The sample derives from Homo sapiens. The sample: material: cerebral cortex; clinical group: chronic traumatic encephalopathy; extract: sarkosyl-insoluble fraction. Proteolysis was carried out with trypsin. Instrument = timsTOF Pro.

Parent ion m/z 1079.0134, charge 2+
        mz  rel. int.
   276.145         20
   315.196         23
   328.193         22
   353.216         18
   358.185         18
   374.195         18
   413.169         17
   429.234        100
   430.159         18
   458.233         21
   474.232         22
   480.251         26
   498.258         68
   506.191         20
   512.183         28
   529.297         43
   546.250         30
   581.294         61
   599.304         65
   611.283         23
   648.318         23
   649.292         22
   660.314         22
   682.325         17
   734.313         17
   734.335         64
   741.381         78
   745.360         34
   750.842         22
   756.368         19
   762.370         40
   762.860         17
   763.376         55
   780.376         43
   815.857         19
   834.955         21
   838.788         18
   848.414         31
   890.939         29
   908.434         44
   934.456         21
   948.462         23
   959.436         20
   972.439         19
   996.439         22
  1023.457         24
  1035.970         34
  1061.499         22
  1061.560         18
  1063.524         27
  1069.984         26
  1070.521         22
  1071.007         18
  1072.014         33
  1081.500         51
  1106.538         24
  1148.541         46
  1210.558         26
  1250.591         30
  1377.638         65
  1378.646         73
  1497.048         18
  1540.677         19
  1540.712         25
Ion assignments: y5 = 546.25; y7 +ST = 734.34; y9 +TL = 948.46; y11 +AE = 1148.54; y14 +GAT = 1377.64; y15 +Y = 1540.71; b4 = 429.23; b7 +STY = 780.38; b9 +GA = 908.43; b5-H2O = 498.26; b6-H2O = 599.30; b7-H2O = 762.37; y14 iso1 = 1378.65
First choice: DVLTSTYGATAETLSTSTTTH
Estimated confidence: probable
Elemental formula: C90H145N23O38
Precursor error: +0.1 ppm
Matched intensity: 34%
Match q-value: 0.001
Taxon: Homo sapiens
Observed mass: 2156.012 Da
Peptide ends: one end was not made by the enzyme